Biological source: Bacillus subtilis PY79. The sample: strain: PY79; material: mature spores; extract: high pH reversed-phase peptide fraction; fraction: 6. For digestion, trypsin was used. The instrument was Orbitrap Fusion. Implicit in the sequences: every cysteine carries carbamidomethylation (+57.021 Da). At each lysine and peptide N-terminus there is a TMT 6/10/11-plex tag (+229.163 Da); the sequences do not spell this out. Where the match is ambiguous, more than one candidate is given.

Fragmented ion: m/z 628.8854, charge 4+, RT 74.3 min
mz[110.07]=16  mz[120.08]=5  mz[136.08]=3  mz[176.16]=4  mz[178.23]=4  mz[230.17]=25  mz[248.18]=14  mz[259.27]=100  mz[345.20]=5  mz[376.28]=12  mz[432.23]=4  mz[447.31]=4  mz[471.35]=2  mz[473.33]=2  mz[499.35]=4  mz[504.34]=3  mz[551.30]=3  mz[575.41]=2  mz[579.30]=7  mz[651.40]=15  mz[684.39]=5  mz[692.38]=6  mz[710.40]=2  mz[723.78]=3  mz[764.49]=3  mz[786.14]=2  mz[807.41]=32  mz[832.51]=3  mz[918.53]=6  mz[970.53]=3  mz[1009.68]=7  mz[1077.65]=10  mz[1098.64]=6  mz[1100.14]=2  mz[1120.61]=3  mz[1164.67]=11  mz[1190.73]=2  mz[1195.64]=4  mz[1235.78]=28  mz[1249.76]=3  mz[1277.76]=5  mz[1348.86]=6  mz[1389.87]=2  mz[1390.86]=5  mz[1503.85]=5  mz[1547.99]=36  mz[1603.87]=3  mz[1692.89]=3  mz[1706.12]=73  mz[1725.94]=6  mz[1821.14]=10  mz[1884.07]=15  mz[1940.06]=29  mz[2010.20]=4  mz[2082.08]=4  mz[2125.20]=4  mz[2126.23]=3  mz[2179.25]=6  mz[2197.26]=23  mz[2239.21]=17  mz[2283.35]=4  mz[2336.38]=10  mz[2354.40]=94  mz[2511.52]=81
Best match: DSFLDKLPELYKK 99%
Modified residues: only the fixed ones; Chemical formula: C107[13C]16H198N20[15N]4O30; Error: +0.0 ppm; Intensity explained: 31%; Bond coverage: 9 of 12; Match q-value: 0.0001; Source protein: Spore coat protein S (cotS, P46914); Position in protein: 331-343; Taxon: Bacillus subtilis
Annotation: {"376.28": "y1", "1009.68": "y4", "1235.78": "y6", "1348.86": "y7", "1706.12": "y8", "1821.14": "y9", "345.20": "b1", "432.23": "b2", "579.30": "b3", "692.38": "b4", "807.41": "b5", "1164.67": "b6", "1277.76": "b7", "1503.85": "b9", "551.30": "a3", "1249.76": "a7", "120.08": "immonium F", "136.08": "immonium Y", "230.17": "whole tag"}